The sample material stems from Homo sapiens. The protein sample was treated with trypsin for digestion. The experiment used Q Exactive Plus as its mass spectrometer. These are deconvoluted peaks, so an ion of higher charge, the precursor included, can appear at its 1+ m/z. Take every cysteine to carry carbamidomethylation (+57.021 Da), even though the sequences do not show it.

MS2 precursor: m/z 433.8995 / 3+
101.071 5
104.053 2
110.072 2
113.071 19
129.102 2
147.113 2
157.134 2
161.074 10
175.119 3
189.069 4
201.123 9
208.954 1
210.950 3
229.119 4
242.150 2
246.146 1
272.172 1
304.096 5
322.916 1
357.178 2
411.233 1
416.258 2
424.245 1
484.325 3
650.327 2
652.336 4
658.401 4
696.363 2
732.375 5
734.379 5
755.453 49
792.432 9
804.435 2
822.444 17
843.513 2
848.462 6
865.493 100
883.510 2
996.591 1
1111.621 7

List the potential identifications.
  GMDLQPGNALKR	99%

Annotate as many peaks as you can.
- 175.119: y_1
- 658.401: y_6
- 755.453: y_7
- 883.510: y_8
- 996.591: y_9
- 1111.621: y_10
- 189.069: b_2
- 304.096: b_3
- 161.074: a_2
- 357.178: int DLQ
- 101.071: Imm-Q
- 104.053: Imm-M

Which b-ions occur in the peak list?
b2 and b3.

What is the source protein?
Leucine-rich repeat-containing protein 47 (LRRC47, Q8N1G4), residues 343 to 354.